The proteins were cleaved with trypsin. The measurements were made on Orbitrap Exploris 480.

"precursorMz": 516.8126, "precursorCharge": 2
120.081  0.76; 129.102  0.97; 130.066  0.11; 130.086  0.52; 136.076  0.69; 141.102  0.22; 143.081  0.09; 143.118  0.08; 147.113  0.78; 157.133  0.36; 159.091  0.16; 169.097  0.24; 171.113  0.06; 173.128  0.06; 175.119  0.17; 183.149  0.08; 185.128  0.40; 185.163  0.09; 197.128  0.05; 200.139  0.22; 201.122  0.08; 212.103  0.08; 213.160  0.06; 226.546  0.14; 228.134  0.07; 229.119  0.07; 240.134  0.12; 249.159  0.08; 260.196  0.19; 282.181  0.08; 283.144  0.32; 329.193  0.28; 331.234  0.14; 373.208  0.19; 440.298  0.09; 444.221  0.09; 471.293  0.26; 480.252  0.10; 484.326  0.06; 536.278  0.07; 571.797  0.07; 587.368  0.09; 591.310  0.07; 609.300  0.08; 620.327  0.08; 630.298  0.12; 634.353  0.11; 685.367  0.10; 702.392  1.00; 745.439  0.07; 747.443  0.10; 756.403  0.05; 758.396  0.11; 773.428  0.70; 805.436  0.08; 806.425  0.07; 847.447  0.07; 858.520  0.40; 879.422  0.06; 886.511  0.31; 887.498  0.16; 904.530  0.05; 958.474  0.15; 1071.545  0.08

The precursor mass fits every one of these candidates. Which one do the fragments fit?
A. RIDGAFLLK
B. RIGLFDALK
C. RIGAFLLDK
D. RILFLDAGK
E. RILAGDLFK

Option B: RIGLFDALK.

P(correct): 99%
Matched peaks: {"702.392": "b6", "129.102": "y1-H2O", "147.113": "y1", "120.081": "F immonium", "773.428": "b7", "130.086": "y1-NH3", "858.520": "a8", "185.128": "int. AL", "157.133": "int. AL-CO", "886.511": "b8", "260.196": "y2", "331.234": "y3", "685.367": "b6-NH3", "440.298": "b4", "587.368": "b5", "143.118": "int. IG-CO", "745.439": "a7", "171.113": "int. IG", "756.403": "b7-NH3"}
Likely also present: FYPALAEKWDGPR, 3+, precursor 517.26. Ions: y1 175.119, y3 329.193, y4 444.221, y5 630.298, y6 758.396, y8 958.474